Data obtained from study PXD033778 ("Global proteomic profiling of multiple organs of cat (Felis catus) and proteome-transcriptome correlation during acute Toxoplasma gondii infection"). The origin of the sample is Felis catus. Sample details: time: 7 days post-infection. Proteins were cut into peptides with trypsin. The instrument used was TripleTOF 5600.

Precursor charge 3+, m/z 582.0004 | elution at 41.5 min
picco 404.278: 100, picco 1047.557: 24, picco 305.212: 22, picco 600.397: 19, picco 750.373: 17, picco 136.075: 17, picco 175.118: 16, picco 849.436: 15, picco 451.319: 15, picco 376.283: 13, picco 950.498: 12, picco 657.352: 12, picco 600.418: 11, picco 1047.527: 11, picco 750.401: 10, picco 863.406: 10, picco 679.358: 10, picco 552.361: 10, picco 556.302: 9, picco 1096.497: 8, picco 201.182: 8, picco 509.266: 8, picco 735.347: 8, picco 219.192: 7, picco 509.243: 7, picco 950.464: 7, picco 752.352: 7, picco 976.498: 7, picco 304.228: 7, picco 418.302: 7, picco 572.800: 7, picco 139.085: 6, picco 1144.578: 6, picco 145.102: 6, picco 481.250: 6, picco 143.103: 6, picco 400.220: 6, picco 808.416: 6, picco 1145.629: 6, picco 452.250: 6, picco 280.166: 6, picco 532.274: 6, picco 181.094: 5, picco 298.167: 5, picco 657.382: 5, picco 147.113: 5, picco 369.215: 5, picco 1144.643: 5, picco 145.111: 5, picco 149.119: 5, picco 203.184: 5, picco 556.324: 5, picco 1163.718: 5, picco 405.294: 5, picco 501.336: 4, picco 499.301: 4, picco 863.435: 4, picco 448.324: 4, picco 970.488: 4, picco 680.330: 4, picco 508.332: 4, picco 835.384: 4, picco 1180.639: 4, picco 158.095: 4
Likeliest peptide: (+304.21)-VPVPPTVAFELDR - 99%
Mods: an iTRAQ 8-plex tag on the N-terminus | Molecular formula: C74[13C]7H130N19[15N]O22 | Monoisotopic mass: 1742.9874 Da | Precursor error: -4.6 ppm | Intensity explained: 43% | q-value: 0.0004 | Protein: Rho guanine nucleotide exchange factor 1 (ARHGEF1, A0ABI7ZHQ3) | Protein positions: 154-166
What each peak is:
picco 404.278: 100 b(1), picco 1047.557: 24 y(9), picco 305.212: 22 whole tag, picco 600.397: 19 b(3), picco 750.373: 17 y(6), picco 136.075: 17 ?, picco 175.118: 16 y(1), picco 849.436: 15 y(7), picco 451.319: 15 ?, picco 376.283: 13 a(1), picco 950.498: 12 y(8), picco 657.352: 12 ?, picco 600.418: 11 ?, picco 1047.527: 11 ?, picco 750.401: 10 ?, picco 863.406: 10 ?, picco 679.358: 10 ?, picco 552.361: 10 ?, picco 556.302: 9 ?, picco 1096.497: 8 ?, picco 201.182: 8 ?, picco 509.266: 8 ?, picco 735.347: 8 ?, picco 219.192: 7 ?, picco 509.243: 7 ?, picco 950.464: 7 ?, picco 752.352: 7 ?, picco 976.498: 7 ?, picco 304.228: 7 ?, picco 418.302: 7 ?, picco 572.800: 7 y(10)++, picco 139.085: 6 ?, picco 1144.578: 6 y(10), picco 145.102: 6 ?, picco 481.250: 6 ?, picco 143.103: 6 ?, picco 400.220: 6 ?, picco 808.416: 6 ?, picco 1145.629: 6 ?, picco 452.250: 6 ?, picco 280.166: 6 ?, picco 532.274: 6 y(4), picco 181.094: 5 ?, picco 298.167: 5 ?, picco 657.382: 5 ?, picco 147.113: 5 ?, picco 369.215: 5 ?, picco 1144.643: 5 ?, picco 145.111: 5 ?, picco 149.119: 5 ?, picco 203.184: 5 ?, picco 556.324: 5 ?, picco 1163.718: 5 ?, picco 405.294: 5 ?, picco 501.336: 4 b(2), picco 499.301: 4 ?, picco 863.435: 4 ?, picco 448.324: 4 ?, picco 970.488: 4 ?, picco 680.330: 4 ?, picco 508.332: 4 ?, picco 835.384: 4 ?, picco 1180.639: 4 ?, picco 158.095: 4 y(1)-NH3